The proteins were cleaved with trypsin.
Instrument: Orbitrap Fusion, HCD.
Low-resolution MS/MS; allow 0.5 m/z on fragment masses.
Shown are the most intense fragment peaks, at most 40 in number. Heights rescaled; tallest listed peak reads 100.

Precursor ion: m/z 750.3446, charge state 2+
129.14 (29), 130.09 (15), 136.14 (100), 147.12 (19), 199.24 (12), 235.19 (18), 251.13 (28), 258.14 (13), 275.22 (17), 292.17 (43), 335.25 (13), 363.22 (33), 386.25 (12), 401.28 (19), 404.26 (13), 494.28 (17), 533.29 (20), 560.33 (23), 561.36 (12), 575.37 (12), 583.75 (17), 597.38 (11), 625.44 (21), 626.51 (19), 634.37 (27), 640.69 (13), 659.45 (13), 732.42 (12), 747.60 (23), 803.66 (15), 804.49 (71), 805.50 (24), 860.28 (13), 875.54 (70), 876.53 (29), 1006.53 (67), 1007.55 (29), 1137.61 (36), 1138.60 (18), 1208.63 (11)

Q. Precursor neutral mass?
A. Take the m/z, subtract 1.00728, multiply what remains by 2, and you get 1498.675 Da.

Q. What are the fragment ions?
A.
* 147.12 = y1 +K
* 275.22 = y2 +Q
* 404.26 = y3 +E
* 533.29 = y4 +E
* 634.37 = y5 +T
* 747.60 = y6 +L
* 804.49 = y7 +G
* 875.54 = y8 +A
* 1006.53 = y9 +M
* 1137.61 = y10 +M
* 1208.63 = y11 +A
* 129.14 = b2 +GA
* 292.17 = b3 +Y
* 363.22 = b4 +A
* 494.28 = b5 +M
* 625.44 = b6 +M
* 258.14 = y2-NH3
* 386.25 = y3-H2O
* 560.33 = y10-H2O++
* 335.25 = a4
* 597.38 = a6
* 136.14 = Imm-Y
* 805.50 = y7 iso1
* 876.53 = y8 iso1
* 1007.55 = y9 iso1
* 1138.60 = y10 iso1

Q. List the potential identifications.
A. GAYAMMAGLTEEQK (0.99)

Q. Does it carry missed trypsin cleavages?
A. Count: 0.

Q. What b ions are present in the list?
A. b2, b3, b4, b5 and b6.

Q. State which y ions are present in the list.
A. y1, y2, y3, y4, y5, y6, y7, y8, y9, y10 and y11.